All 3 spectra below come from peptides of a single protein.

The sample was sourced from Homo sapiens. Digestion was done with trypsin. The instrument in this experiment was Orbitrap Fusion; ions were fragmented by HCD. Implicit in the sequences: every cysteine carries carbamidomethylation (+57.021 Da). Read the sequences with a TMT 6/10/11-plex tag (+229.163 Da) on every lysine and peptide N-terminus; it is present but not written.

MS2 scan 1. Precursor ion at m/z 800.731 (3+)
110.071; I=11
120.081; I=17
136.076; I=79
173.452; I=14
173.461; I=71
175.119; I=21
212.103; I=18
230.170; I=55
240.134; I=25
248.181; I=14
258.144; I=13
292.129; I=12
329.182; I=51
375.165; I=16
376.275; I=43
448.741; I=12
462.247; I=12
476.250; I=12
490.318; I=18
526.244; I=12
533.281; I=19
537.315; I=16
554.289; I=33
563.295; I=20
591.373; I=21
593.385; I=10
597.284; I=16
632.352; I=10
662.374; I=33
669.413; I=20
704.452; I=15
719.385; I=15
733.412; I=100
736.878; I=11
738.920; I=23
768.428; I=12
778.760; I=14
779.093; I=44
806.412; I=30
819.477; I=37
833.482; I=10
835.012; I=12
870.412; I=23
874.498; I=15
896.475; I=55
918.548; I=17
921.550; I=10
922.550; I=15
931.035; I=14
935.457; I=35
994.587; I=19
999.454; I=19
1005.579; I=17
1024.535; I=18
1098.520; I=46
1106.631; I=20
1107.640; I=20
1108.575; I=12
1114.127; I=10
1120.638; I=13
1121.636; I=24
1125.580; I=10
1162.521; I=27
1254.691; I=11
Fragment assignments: 175.119 -> y1 +R, 526.244 -> y4 +FGM(+15.99), 597.284 -> y5 +A, 870.412 -> y8 +SSV, 999.454 -> y9 +E, 1162.521 -> y10 +Y, 662.374 -> b4, 733.412 -> b5 +A, 896.475 -> b6 +Y, 1024.535 -> b7 +Q, 1125.580 -> b8 +T, 462.247 -> y4-CH4SO, 533.281 -> y5-CH4SO, 632.352 -> y6-CH4SO, 719.385 -> y7-CH4SO, 806.412 -> y8-CH4SO, 935.457 -> y9-CH4SO, 1098.520 -> y10-CH4SO, 669.413 -> b5-CH4SO, 240.134 -> int. SVA-H2O, 258.144 -> int. SVA, 120.081 -> immonium F, 136.076 -> immonium Y, 230.170 -> intact tag
Proposed peptides:
1. M(+15.99)TIAAYQTLYESSVAFGM(+15.99)R (very high, 99%)

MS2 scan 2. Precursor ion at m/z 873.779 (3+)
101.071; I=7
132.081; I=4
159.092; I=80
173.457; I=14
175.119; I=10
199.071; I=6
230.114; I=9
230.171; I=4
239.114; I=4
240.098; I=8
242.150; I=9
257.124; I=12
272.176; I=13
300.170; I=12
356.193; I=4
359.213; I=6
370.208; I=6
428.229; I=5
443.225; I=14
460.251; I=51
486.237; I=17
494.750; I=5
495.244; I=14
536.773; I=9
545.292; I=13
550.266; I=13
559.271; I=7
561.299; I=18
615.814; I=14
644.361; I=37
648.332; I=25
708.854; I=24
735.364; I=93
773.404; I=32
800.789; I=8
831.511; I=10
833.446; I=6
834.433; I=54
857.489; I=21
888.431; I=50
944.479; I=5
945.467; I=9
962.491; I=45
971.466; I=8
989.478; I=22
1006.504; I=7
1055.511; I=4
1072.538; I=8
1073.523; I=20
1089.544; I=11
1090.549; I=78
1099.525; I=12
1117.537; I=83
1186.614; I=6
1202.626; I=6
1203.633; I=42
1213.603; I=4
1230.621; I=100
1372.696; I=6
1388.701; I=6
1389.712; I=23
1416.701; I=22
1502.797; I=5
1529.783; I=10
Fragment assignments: 175.119 -> y1 +R, 460.251 -> y4 +PST, 561.299 -> y5 +T, 648.332 -> y6 +S, 735.364 -> y7 +S, 834.433 -> y8 +V, 962.491 -> y9 +Q, 1090.549 -> y10 +Q, 1203.633 -> y11 +I, 1389.712 -> y12 +W, 1502.797 -> y13 +L, 359.213 -> b1 +E, 545.292 -> b2 +W, 644.361 -> b3 +V, 773.404 -> b4 +E, 888.431 -> b5 +D, 989.478 -> b6 +T, 1117.537 -> b7 +Q, 1230.621 -> b8 +L, 1416.701 -> b9 +W, 1529.783 -> b10 +I, 443.225 -> y4-NH3, 944.479 -> y9-H2O, 945.467 -> y9-NH3, 1072.538 -> y10-H2O, 1073.523 -> y10-NH3, 536.773 -> y10-H2O^2+, 1186.614 -> y11-NH3, 1372.696 -> y12-NH3, 971.466 -> b6-H2O, 1099.525 -> b7-H2O, 1213.603 -> b8-NH3, 1089.544 -> a7, 1202.626 -> a8, 1388.701 -> a9, 230.114 -> int. TQ, 242.150 -> int. QL, 257.124 -> int. QQ, 272.176 -> int. LW-CO, 300.170 -> int. LW, 356.193 -> int. QQV, 370.208 -> int. IQQ, 428.229 -> int. QLW, 101.071 -> immonium Q, 159.092 -> immonium W, 230.171 -> intact tag
Proposed peptides:
1. EWVEDTQLWIQQVSSTPSTR (very high, 99%)

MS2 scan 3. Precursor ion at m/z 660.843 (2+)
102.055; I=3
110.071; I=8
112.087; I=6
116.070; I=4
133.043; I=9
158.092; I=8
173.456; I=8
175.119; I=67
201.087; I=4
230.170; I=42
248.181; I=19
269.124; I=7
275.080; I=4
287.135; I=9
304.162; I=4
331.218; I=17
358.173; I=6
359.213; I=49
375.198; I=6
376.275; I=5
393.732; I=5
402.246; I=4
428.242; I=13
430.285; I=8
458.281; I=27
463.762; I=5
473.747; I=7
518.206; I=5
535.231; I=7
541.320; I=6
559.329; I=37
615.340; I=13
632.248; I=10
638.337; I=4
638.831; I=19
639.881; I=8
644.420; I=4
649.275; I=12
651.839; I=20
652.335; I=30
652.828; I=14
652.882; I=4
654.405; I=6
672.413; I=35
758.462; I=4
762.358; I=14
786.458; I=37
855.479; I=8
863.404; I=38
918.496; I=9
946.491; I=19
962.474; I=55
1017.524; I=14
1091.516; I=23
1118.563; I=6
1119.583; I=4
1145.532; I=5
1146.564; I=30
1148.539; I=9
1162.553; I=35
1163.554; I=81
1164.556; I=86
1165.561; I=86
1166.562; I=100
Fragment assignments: 175.119 -> y1 +R, 304.162 -> y2 +E, 375.198 -> y3 +A, 535.231 -> y4 +C, 649.275 -> y5 +N, 762.358 -> y6 +I, 863.404 -> y7 +T, 962.474 -> y8 +V, 359.213 -> b1 +E, 458.281 -> b2 +V, 559.329 -> b3 +T, 672.413 -> b4 +I, 786.458 -> b5 +N, 946.491 -> b6 +C, 1017.524 -> b7 +A, 1146.564 -> b8 +E, 158.092 -> y1-NH3, 287.135 -> y2-NH3, 358.173 -> y3-NH3, 518.206 -> y4-NH3, 632.248 -> y5-NH3, 541.320 -> b3-H2O, 654.405 -> b4-H2O, 331.218 -> a1, 430.285 -> a2, 644.420 -> a4, 758.462 -> a5, 918.496 -> a6, 651.839 -> prec-H2O^2+, 652.335 -> prec-NH3^2+, 201.087 -> int. AE, 275.080 -> int. NC, 102.055 -> immonium E, 112.087 -> immonium R-NH3, 133.043 -> immonium C(cam), 230.170 -> intact tag
Proposed peptides:
1. EVTINCAER (very high, 99%)

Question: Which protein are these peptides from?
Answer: Axonemal dynein light intermediate polypeptide 1 (DNALI1, O14645).

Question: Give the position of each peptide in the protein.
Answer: EWVEDTQLWIQQVSSTPSTR (77-96), EVTINCAER (138-146), MTIAAYQTLYESSVAFGMR (159-177).

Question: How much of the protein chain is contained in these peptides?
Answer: 19% coverage, from 48 of 258 residues.